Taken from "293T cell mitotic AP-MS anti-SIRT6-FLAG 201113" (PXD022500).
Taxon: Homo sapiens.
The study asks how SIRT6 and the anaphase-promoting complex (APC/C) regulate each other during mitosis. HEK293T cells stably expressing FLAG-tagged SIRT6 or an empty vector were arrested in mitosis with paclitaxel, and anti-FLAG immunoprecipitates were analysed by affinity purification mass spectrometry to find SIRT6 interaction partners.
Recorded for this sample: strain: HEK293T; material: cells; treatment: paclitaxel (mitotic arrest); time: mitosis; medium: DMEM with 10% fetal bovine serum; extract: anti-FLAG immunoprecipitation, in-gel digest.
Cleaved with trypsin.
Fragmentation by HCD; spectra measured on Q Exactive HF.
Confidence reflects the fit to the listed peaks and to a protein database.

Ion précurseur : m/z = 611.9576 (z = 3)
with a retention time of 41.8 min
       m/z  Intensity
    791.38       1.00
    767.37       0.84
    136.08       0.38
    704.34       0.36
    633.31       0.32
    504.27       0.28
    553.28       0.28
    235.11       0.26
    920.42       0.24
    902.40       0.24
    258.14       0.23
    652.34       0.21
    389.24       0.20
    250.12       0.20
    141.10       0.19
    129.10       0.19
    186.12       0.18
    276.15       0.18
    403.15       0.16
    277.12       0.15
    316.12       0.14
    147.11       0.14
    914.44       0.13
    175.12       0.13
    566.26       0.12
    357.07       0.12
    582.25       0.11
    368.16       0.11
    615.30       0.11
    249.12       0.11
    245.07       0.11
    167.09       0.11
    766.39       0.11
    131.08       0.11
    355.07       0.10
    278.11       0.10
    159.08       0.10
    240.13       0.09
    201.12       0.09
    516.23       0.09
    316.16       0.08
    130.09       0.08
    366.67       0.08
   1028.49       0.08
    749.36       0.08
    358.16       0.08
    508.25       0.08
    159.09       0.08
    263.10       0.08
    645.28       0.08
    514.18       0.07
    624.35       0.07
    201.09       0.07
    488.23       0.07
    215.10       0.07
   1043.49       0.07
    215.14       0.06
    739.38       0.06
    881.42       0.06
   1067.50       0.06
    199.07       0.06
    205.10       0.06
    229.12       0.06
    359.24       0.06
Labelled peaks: 129.10 y1-18, 130.09 y1-17, 131.08 int(SA-28), 136.08 immonium Y, 147.11 y1, 159.08 int(SA), 186.12 b1, 201.09 int(AE), 201.12 int(DL-28), 205.10 int(FG), 215.10 int(VD), 229.12 int(DL), 235.11 int(DF-28), 245.07 int(ED), 249.12 int(FE-28), 258.14 y2-18, 263.10 int(DF), 276.15 y2, 277.12 int(FE), 316.12 int(AED), 316.16 b2-17, 358.16 int(EDL), 368.16 int(FGY), 389.24 y3, 403.15 int(SAED), 504.27 y4, 553.28 b4, 615.30 y5-18, 624.35 a5, 633.31 y5, 652.34 b5, 704.34 y6, 739.38 a6, 749.36 b6-18, 767.37 b6, 791.38 y7, 902.40 y8-18, 914.44 b7, 920.42 y8, 1043.49 b8, 1067.50 y9
Interpretation: [Carbamidomethyl]-KFGYVDFESAEDLEK (more likely than not); else K[Carbamidomethyl]FGYVDFESAEDLEK (less likely)
Protein match: Nucleolin (NCL, P19338)
Location: 348-362
Organism: Homo sapiens
Precursor neutral mass: 1832.851 Da